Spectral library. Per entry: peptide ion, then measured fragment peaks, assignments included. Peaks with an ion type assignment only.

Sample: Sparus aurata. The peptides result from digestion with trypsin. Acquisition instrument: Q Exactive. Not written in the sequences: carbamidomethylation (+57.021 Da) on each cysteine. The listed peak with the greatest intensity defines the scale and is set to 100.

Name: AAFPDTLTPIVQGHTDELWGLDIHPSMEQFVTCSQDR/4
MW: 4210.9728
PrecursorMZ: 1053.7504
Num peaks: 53
290.149 13 b3
296.123 15 internal PDT-H2O
310.211 4 internal PIV
312.190 4 internal LTP
314.133 46 internal PDT
360.154 5 internal FPD
399.222 10 internal GLDI
427.217 16 internal PDTL
438.270 4 internal PIVQ
505.234 5 y4
528.264 23 internal PDTLT
632.348 4 internal PIVQGH
665.264 7 y5
766.311 19 y6
792.839 27 y13²⁺
852.363 9 y14-H2O²⁺
861.368 12 y14²⁺
861.870 14 y14²⁺ iso1
865.378 13 y7
917.910 20 y15²⁺
975.421 4 y16²⁺
981.460 7 y34⁴⁺
981.709 12 y34⁴⁺ iso1
981.962 14 y34⁴⁺ iso2
1012.447 11 y8
1060.474 12 y18²⁺
1132.527 48 y29³⁺
1140.504 10 y9
1153.512 8 y19²⁺
1166.211 19 y30³⁺
1203.905 4 y31³⁺
1210.054 4 y20²⁺
1210.560 8 y20²⁺ iso1
1237.587 8 y32³⁺
1269.540 7 y10
1274.581 6 y21²⁺
1275.937 6 y33³⁺
1308.282 11 b35³⁺
1308.614 39 b35³⁺ iso1
1332.091 6 y22²⁺
1382.614 7 y23²⁺
1383.120 14 y23²⁺ iso1
1400.584 5 y11
1451.148 8 y24²⁺
1479.655 15 y25²⁺
1487.617 6 y12
1535.170 9 y26-NH3²⁺
1543.689 7 y26²⁺
1584.672 100 y13
1689.785 5 y29-NH3²⁺
1698.286 22 y29²⁺
1721.729 11 y14
1834.817 8 y15
Confidence: firm, 99%

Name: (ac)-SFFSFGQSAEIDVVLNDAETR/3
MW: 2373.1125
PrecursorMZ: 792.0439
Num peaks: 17
175.118 44 y1
259.106 61 b2-H2O
276.165 30 y2
277.116 55 b2
288.118 12 internal SAE
396.188 17 a3
424.183 43 b3
476.243 35 y4
493.205 43 b4-H2O
591.271 29 y5
640.271 14 b5-H2O
705.311 79 y6
801.366 14 y7-NH3
818.392 100 y7
917.461 75 y8
1131.555 51 y10
1244.636 28 y11
Confidence: firm, 99%